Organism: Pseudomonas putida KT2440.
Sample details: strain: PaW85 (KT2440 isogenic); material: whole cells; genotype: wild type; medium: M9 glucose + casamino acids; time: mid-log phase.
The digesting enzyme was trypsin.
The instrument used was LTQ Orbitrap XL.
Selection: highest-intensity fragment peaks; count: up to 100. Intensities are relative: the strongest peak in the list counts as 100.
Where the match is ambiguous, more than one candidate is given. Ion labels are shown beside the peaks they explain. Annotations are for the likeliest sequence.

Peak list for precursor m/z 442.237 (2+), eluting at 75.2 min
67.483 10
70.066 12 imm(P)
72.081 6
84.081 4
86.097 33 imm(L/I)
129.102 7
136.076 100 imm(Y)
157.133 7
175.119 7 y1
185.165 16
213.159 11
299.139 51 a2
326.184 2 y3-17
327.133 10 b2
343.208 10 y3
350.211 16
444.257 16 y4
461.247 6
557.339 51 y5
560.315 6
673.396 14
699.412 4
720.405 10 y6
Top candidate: YYLTPAR
P(correct): 99%
Runners-up: n/a
Mods: none
Explained intensity: 74%
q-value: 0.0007
Source protein: Lysine / arginine / ornithine ABC transporter-periplasmic binding protein (argT, Q88EH7)
Position in protein: 107-113
Species: Pseudomonas putida
Neutral mass: 882.459 Da
Order not shown by the fragments: P5-A6